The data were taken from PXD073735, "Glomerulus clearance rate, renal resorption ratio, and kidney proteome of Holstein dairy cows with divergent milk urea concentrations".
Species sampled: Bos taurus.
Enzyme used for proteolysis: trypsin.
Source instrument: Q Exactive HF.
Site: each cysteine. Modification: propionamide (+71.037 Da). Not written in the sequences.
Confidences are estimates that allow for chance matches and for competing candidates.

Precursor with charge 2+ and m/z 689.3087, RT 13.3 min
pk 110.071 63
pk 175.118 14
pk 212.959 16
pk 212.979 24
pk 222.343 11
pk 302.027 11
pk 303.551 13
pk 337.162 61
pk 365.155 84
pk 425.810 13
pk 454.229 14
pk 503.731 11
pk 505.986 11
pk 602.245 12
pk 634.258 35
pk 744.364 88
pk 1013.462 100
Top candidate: (+27.99)-AAGHPGDPESQQR, 0.35; anything else, 0.65
Measured neutral mass: 1376.603 Da
Assigned peaks:
pk 110.071 63 imm H
pk 175.118 14 y1
pk 212.959 16 none
pk 212.979 24 none
pk 222.343 11 none
pk 302.027 11 none
pk 303.551 13 none
pk 337.162 61 a4
pk 365.155 84 b4
pk 425.810 13 none
pk 454.229 14 none
pk 503.731 11 none
pk 505.986 11 none
pk 602.245 12 none
pk 634.258 35 b7
pk 744.364 88 y6
pk 1013.462 100 y9